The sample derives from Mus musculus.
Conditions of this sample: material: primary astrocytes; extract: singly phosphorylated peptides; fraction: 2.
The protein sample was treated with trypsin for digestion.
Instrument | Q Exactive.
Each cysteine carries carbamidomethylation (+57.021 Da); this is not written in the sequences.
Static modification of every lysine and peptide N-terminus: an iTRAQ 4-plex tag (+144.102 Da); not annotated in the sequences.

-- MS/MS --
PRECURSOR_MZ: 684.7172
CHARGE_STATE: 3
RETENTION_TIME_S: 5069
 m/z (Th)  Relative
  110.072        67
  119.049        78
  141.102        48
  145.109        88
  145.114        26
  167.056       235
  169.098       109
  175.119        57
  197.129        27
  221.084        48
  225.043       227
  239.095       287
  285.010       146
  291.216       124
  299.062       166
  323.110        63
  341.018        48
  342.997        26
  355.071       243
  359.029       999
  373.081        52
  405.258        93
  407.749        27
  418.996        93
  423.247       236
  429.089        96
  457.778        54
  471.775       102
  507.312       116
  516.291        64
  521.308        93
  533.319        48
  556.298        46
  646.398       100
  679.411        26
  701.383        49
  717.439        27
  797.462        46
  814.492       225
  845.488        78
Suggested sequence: HLRQPS(ph)PVVPALQNK [very high, 99%]
Modified residues: phosphorylation on S6 | Elemental formula: C83[13C]6H151N26[15N]2O25P | Calculated monoisotopic mass: 2051.1285 Da | Precursor error: +0.6 ppm | Matched intensity: 30% | From protein: Centrosome and spindle pole associated protein 1 (Cspp1, B2RX88) | Species: Mus musculus | Order taken from the database: H1-Q4, P5-V9
Fragment annotation:
ion	m/z
b6-H3PO4^2	423.25
y6	814.49
y1	291.22
b7-H3PO4^2	471.78
y4	646.40
b8-H3PO4^2	521.31
y2	405.26
tag ion	145.11
b6-H3PO4	845.49
H immonium	110.07
y3-NH3	516.29
y3	533.32
y6-NH3	797.46
y5	717.44
y6^2	407.75
b4	679.41